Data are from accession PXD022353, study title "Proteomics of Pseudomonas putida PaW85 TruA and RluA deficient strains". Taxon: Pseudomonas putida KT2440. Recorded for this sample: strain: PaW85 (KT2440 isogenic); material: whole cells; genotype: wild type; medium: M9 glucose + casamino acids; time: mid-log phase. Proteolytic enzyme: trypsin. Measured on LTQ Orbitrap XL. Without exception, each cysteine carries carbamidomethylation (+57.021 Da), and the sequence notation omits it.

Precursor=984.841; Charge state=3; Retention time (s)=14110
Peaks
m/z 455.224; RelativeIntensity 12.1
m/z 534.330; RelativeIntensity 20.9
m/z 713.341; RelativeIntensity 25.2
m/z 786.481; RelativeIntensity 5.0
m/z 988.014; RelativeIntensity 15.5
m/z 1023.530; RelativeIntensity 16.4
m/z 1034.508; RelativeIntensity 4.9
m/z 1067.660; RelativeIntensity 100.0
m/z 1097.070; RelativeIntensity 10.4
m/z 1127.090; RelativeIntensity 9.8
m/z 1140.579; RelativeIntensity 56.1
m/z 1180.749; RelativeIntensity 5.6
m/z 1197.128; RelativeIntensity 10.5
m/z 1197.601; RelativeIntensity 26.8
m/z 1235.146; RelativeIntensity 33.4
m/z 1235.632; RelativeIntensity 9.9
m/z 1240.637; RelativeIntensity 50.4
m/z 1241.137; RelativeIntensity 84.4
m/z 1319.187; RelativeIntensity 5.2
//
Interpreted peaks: 786.481 y7, 1067.660 y10 +PAI, 534.330 y10 2+, 1180.749 y11 +L, 988.014 y18 2+, 1023.530 y19 2+ +A, 1097.070 y20 2+ +F, 1140.579 y21 2+ +S, 1197.128 y22 2+ +I, 1240.637 y23 2+ +S, 455.224 b6-H2O, 1241.137 y23 2+ M+1
Hits:
- AGTSGVSISFAGEDDSYQLPAIEALLGRK	90%
Formula: C129H206N34O45 | Theoretical neutral mass: 2951.4876 Da | Share of listed intensity explained: 77% | Source protein: ATP-dependent RNA helicase RhlB (rhlB, Q88NB7) | Protein positions: 351-379 | Species: Pseudomonas putida | Order not shown by the fragments: A1-V6, G12-Q18, P20-I22, E23-K29